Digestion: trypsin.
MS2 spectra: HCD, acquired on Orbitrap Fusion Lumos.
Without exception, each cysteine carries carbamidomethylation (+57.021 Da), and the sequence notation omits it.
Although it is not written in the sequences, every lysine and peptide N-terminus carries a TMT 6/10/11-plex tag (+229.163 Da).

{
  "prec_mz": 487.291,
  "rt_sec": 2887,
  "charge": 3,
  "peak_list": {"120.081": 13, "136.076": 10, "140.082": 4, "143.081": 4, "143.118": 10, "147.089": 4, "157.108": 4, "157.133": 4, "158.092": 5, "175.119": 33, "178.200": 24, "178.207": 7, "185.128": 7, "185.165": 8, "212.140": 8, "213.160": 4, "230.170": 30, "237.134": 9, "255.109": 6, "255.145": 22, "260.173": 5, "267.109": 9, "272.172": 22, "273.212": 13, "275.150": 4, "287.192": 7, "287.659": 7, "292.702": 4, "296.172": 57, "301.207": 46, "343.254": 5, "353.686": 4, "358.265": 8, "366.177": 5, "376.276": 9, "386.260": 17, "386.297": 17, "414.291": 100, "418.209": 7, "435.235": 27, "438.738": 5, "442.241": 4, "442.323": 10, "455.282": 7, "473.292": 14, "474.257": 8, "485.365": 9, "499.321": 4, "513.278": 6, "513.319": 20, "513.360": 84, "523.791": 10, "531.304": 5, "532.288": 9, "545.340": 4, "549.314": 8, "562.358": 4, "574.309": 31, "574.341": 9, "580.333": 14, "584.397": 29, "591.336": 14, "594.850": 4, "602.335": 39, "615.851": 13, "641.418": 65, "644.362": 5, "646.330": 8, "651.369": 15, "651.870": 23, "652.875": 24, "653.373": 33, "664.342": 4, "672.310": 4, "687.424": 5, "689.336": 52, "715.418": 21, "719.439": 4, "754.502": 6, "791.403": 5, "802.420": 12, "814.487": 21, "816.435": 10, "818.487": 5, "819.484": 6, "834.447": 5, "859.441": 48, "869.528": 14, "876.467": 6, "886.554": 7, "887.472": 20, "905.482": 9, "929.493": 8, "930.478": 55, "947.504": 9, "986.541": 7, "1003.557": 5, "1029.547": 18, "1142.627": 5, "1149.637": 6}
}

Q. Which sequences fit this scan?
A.
  ALVAGIDRYPR (near certain)

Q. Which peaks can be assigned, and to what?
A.
175.119,y1
272.172,y2
435.235,y3
591.336,y4
296.172,y4^2
353.686,y5^2
876.467,y7
438.738,y7^2
947.504,y8
474.257,y8^2
523.791,y9^2
580.333,y10^2
301.207,b1
414.291,b2
513.360,b3
584.397,b4
641.418,b5
754.502,b6
869.528,b7
513.319,b8^2
594.850,b9^2
157.108,y1-H2O
158.092,y1-NH3
255.145,y2-NH3
418.209,y3-NH3
574.309,y4-NH3
287.659,y4-NH3^2
689.336,y5-NH3
802.420,y6-NH3
859.441,y7-NH3
929.493,y8-H2O
930.478,y8-NH3
1029.547,y9-NH3
1142.627,y10-NH3
273.212,a1
386.297,a2
485.365,a3
185.165,internal LV-CO
213.160,internal LV
442.241,internal GIDR
136.076,imm Y
230.170,cleaved tag

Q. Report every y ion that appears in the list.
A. y1, y2, y3, y4, y5, y7, y8, y9 and y10.

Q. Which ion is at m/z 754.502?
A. The signal at m/z 754.502 is annotated b6: the first 6 residues (ALVAGI), charge 1+.